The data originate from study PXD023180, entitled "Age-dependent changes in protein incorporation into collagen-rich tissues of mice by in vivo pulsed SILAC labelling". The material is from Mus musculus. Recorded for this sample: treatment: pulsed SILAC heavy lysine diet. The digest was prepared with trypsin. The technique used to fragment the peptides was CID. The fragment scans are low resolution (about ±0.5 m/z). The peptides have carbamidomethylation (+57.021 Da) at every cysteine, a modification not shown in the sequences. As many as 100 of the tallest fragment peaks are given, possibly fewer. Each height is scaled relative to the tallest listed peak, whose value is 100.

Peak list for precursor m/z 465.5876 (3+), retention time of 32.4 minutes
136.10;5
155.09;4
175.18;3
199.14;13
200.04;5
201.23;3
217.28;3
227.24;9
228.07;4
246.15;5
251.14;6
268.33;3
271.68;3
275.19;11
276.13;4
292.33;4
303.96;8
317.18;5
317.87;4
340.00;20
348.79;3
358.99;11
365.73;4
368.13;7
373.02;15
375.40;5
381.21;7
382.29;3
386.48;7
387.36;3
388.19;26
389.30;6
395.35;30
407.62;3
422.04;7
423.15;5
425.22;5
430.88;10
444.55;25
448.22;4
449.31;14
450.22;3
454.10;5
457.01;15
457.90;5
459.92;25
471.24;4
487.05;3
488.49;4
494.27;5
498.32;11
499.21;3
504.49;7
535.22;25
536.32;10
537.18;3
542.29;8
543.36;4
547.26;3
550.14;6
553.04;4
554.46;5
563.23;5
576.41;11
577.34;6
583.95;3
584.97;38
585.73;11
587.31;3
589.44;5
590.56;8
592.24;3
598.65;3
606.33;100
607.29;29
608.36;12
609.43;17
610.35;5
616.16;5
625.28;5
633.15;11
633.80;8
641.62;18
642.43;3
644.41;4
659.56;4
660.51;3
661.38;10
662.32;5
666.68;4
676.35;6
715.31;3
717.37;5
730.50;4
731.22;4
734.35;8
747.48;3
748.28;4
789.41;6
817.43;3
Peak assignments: 136.10 is imm(Y), 199.14 is a2, 227.24 is b2, 275.19 is y3, 388.19 is y4, 389.30 is y4 isotope, 395.35 is b6^2+, 430.88 is b7^2+, 449.31 is y8^2+, 459.92 is prec-H2O^3+, 498.32 is b4, 499.21 is b4 isotope, 535.22 is y5, 536.32 is y5 isotope, 584.97 is y10^2+, 606.33 is y6, 607.29 is y6 isotope, 641.62 is y11^2+, 661.38 is b5, 662.32 is b5 isotope, 734.35 is y7, 789.41 is b6
Best match: LLRDYQAM[Oxidation]LGAK, probability 99%
Mods: oxidation on M8 | Chemical formula: C61H103N17O18S | Matched intensity: 48% | Bonds covered: 8 of 11 | Source protein: Keratin, type II cytoskeletal 1b (Krt77, Q6IFZ6) | Residues: 448-459 | Measured neutral mass: 1393.741 Da | Order not fixed by the main ion series: R3-D4, G10-K12